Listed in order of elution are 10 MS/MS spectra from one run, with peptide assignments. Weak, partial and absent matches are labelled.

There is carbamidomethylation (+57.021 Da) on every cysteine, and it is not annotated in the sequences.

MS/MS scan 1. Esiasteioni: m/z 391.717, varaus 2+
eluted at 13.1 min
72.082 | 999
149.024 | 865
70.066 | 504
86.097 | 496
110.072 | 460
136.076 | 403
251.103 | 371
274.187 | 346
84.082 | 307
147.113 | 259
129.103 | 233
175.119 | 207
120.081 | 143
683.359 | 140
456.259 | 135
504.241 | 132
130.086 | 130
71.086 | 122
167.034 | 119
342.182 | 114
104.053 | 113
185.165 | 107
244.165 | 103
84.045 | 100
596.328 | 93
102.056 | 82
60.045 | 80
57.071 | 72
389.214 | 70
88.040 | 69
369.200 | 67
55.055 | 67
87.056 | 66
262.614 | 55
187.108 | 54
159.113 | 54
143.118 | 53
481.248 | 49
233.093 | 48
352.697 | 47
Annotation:
175.12  y1 +R
369.20  y3 +HG
596.33  y6 +GGI
683.36  y7 +S
342.18  y7++
187.11  b2 +VS
159.11  a2
60.05  imm. S
72.08  imm. V
86.10  imm. L/I
110.07  imm. H
Interpretation: VSGGIHGR (50%) or none of these (50%)
Precursor neutral mass: 781.419 Da

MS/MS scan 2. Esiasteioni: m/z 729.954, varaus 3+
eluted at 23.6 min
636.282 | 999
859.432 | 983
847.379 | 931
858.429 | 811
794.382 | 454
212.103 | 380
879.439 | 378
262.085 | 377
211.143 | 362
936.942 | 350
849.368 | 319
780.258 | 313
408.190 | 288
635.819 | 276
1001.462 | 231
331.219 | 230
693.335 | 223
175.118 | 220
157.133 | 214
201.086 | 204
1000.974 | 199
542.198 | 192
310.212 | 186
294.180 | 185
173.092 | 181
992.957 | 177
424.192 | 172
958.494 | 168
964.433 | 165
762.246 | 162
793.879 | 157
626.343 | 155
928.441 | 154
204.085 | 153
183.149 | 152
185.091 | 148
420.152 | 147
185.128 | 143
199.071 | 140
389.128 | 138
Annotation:
408.19  y3 +CTK
636.28  y5 +PM
847.38  y7 +PN
424.19  y7++
262.09  b2 +TC
420.15  b4 +GT
780.26  b7 +ACE
762.25  b7-H2O
389.13  PMC internal
Interpretation: TCGTACEPSCTNPNPMCTK via the M+2 peak (75%) or TCGTACEPSCTN[Deamidated]PNPMCTK via the M+1 peak (15%)
Precursor neutral mass: 2186.840 Da (M+2 peak)

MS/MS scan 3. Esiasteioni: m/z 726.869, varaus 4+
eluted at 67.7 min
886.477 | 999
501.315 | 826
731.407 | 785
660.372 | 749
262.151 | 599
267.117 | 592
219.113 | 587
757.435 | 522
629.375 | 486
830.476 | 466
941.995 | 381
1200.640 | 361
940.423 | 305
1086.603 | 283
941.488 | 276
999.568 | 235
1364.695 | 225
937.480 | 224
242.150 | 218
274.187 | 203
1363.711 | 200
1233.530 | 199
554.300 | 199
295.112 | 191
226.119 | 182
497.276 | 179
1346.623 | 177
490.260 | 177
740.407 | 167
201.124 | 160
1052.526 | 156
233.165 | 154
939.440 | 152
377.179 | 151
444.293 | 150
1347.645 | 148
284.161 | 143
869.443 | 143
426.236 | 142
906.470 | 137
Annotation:
274.19  y2 +VR
444.29  y4 +GI
501.32  y5 +G
629.38  y6 +Q
757.44  y7 +Q
886.48  y8 +E
999.57  y9 +I
1086.60  y10 +S
1200.64  y11 +N
1363.71  y12 +Y
226.12  b3 +GAP
554.30  b7
740.41  y7-NH3
869.44  y8-NH3
284.16  PVS internal
426.24  PVSAA internal
497.28  PVSAAA internal
Interpretation: GAPVSAAASSGGSDALQLYNSIEQQGGIVR via the M+1 peak (90%)
Formula: C122H199N37O45
Intensity explained: 43%
Cleavages seen: 12 of 29
Precursor neutral mass: 2903.447 Da (M+1 peak)
Stretches of unproven order: G1-P3, V4-A7, A8-L18, G27-I28, V29-R30

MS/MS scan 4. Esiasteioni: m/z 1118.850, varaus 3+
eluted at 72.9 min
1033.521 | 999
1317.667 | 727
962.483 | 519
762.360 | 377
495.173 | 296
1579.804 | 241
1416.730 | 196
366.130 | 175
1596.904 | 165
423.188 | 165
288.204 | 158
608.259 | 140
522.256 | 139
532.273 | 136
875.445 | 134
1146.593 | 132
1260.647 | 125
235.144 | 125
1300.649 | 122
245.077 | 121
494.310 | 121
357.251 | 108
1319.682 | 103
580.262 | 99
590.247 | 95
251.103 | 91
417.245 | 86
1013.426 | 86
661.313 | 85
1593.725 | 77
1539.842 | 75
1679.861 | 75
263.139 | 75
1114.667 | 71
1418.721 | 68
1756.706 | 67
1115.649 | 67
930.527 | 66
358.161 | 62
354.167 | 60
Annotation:
288.20  y2 +IR
417.25  y3 +E
532.27  y4 +D
661.31  y5 +E
762.36  y6 +T
875.45  y7 +L
962.48  y8 +S
1033.52  y9 +A
1146.59  y10 +I
1260.65  y11 +N
1317.67  y12 +G
1416.73  y13 +V
1579.80  y14 +Y
251.10  b2 +SY
366.13  b3 +D
495.17  b4 +E
608.26  b5 +I
1013.43  b8 +YNQ
1300.65  y12-NH3
590.25  b5-H2O
580.26  a5
235.14  VY-CO internal
245.08  DE internal
263.14  VY internal
358.16  DEI internal
Interpretation: SYDEIYNQTSGDNTSVYVGNIASLTEDEIR via the M+1 peak (90%) or SYDEIYNQTSGDN[Deamidated]TSVYVGNIASLTEDEIR (5%)
Formula: C142H217N37O57
Intensity explained: 79%
Cleavages seen: 18 of 29
Precursor neutral mass: 3353.528 Da (M+1 peak)
Stretches of unproven order: S1-Y2, Y6-Q8, T9-V16, I29-R30

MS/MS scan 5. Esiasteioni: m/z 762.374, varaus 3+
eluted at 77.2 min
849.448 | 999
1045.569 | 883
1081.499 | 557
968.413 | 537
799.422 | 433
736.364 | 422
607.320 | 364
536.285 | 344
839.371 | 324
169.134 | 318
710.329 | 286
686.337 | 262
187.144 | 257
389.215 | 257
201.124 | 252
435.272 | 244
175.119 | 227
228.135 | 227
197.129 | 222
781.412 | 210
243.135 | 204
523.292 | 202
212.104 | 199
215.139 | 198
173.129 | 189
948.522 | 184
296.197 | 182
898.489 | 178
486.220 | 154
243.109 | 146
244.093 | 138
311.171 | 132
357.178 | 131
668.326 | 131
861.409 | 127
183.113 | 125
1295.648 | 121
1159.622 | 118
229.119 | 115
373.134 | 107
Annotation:
175.12  y1 +R
435.27  y3 +FI
710.33  y5 +CD
839.37  y6 +E
968.41  y7 +E
1081.50  y8 +L
229.12  b2 +ID
861.41  b7
201.12  a2
Interpretation: IDYQNQVQTLLEECDFIR via the M+1 peak (98%)
Formula: C99H154N26O34S
Intensity explained: 25%
Cleavages seen: 8 of 17
Precursor neutral mass: 2284.100 Da (M+1 peak)
Stretches of unproven order: I1-D2, Y3-V7, Q8-L10, C14-D15, F16-I17

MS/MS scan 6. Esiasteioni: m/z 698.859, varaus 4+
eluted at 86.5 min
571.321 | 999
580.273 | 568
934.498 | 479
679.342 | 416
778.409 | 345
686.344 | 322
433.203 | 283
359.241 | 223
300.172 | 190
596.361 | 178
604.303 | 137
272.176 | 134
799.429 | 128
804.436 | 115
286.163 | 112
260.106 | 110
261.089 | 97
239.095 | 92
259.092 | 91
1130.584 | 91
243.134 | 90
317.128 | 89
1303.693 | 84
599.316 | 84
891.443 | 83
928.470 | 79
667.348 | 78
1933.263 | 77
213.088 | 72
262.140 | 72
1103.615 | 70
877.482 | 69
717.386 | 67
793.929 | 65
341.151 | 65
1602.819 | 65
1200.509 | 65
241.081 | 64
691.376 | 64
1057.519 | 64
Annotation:
359.24  y3 +ALR
571.32  y5 +PD
286.16  y5++
686.34  y6 +D
799.43  y7 +L
928.47  y8 +E
1057.52  y9 +E
300.17  b2 +IW
599.32  b5 +EAV
272.18  a2
691.38  PHLETL internal
Interpretation: IWEAVLPHLETLEAMEELDPDALR via the M+2 peak (90%)
Formula: C125H196N30O40S
Intensity explained: 36%
Cleavages seen: 8 of 23
Precursor neutral mass: 2791.407 Da (M+2 peak)
Stretches of unproven order: I1-W2, E3-V5, L6-M15, P20-D21, A22-R24

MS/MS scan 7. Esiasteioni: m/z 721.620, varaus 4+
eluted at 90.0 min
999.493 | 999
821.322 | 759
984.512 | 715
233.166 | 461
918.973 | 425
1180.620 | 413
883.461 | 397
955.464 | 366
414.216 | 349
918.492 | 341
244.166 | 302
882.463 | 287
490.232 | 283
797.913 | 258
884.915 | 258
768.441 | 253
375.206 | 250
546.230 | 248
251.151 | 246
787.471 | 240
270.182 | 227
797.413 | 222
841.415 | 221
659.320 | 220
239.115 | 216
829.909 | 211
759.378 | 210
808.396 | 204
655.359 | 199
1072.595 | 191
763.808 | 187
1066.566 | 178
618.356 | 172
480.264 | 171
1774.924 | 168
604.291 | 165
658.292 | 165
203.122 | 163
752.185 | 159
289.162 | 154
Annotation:
490.23  y4
821.32  y7 +GCN
239.12  b2 +HT
480.26  b4 +IQ
841.42  b7 +VDF
797.41  b13++
882.46  b15++ +LG
955.46  y17-H2O++
655.36  b11-H2O++
414.22  YLH internal
797.91  b13++ isotope
Interpretation: HTIQVDFLPYLHELGALIGCNPDMK via the M+2 peak (80%) or none of these (20%)
Precursor neutral mass: 2882.451 Da (M+2 peak)

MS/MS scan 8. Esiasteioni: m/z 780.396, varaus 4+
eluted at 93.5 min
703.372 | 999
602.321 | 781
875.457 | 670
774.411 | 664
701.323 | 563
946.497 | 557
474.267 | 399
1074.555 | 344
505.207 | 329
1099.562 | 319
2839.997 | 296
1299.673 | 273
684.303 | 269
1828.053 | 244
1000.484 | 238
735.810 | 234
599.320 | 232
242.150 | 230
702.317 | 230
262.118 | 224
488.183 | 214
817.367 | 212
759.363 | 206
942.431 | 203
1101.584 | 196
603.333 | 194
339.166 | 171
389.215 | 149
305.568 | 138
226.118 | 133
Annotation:
474.27  y4
602.32  y6 +GA
703.37  y7 +T
774.41  y8 +A
875.46  y9 +T
946.50  y10 +A
1074.56  y11 +Q
262.12  b2 +FN
505.21  b4 +NE
701.32  b6 +PV
942.43  b9 +PGS
1299.67  y14-H2O
488.18  b4-NH3
684.30  b6-NH3
242.15  QL internal
339.17  PGSP internal
599.32  PGSPFL internal
Interpretation: FNNEPVPGSPFLCQLVATAQATATGAGLER via the M+2 peak (90%)
Formula: C136H214N38O44S
Intensity explained: 72%
Cleavages seen: 11 of 29
Precursor neutral mass: 3117.555 Da (M+2 peak)
Stretches of unproven order: F1-N2, N3-E4, P5-V6, P7-S9, P10-A19, G25-A26, G27-R30

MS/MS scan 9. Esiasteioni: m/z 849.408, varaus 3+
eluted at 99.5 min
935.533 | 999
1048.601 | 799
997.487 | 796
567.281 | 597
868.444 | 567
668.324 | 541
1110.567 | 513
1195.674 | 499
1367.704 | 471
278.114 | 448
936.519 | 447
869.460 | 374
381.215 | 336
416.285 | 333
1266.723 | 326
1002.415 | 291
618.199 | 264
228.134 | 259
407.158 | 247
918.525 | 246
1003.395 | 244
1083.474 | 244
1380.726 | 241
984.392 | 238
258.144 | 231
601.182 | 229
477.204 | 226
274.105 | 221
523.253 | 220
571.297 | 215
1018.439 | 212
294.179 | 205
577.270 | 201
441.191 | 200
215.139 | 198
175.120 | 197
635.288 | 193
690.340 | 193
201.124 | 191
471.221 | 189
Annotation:
416.29  y4
935.53  y8
1048.60  y9 +I
1195.67  y10 +F
1266.72  y11 +A
1380.73  y12 +N
274.11  b3 +SDA
618.20  b6 +DND
1002.42  b10
601.18  b6-NH3
984.39  b10-H2O
407.16  NEY internal
Interpretation: SDADNDVEGVYNAFINEYLGLVK via the M+1 peak (65%) or SDADNDVEGVYN[Deamidated]AFINEYLGLVK (25%)
Precursor neutral mass: 2545.202 Da (M+1 peak)

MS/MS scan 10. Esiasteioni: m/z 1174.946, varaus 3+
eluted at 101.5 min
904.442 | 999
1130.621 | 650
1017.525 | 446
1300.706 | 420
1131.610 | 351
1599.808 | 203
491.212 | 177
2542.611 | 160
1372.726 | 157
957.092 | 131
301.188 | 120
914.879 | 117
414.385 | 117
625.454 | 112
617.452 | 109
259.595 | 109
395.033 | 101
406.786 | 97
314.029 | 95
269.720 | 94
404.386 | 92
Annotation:
301.19  y3 +GPK
904.44  y8
1017.53  y9 +L
1130.62  y10 +L
1300.71  y12 +GI
1599.81  y15 +NNA
491.21  b4
Interpretation: VFDEVSSLVSSNGLNM[Oxidation]LINNAGILLPYEVDGPK via the M+2 peak (45%) or VFDEVSSLVSSN[Deamidated]GLNM[Oxidation]LINNAGILLPYEVDGPK via the M+1 peak (10%) or none of these (45%)
Precursor neutral mass: 3521.816 Da (M+2 peak)

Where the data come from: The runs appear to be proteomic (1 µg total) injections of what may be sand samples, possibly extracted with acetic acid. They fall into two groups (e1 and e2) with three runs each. Proteolytic enzyme: trypsin. Precursor fragmentation: HCD.